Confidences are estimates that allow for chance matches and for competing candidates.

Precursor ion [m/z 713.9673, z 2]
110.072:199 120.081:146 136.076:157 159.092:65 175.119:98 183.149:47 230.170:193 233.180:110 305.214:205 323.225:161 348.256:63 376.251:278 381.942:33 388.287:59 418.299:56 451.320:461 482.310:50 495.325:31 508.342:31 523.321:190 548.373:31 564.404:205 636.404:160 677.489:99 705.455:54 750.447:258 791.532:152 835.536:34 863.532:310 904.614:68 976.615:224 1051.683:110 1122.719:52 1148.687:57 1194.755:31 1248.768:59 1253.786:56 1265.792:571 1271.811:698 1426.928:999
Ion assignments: [(1426.928, "precursor"), (451.320, "y1"), (863.532, "b5"), (376.251, "b1"), (750.447, "b4"), (976.615, "b6"), (305.214, "whole tag"), (564.404, "y2"), (523.321, "b2"), (636.404, "b3"), (791.532, "y4"), (120.081, "F immonium"), (1051.683, "y6"), (677.489, "y3"), (904.614, "y5"), (348.256, "a1"), (705.455, "precursor-NH3^2"), (835.536, "a5"), (495.325, "a2")]
Best hit: (tmtpro)-AFLNLLK(tmtpro)
Assignment confidence: very strong
Other possibilities: n/a
PTMs: a TMTpro tag on the N-terminus and a TMTpro tag on K7; Monoisotopic mass: 1425.9205 Da; Mass error: -0.3 ppm; Matched intensity: 59%; Bond coverage: 6 of 6; From protein: Collagen alpha-6(VI) chain-like (LOC103066465, A0A9F3VZJ9); Residues: 2566-2572; Species: Python bivittatus; Neutral mass: 1425.920 Da

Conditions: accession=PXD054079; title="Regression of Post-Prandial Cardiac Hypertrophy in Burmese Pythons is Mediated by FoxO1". Origin (species): Python bivittatus. Experimental condition: material: heart ventricle tissue; mixed: pooled feeding timepoints (TMT multiplex). Enzymatic digestion was performed using trypsin. Data were collected on Q Exactive HF-X. Charge deconvolution was applied to those fragments whose charge was readable.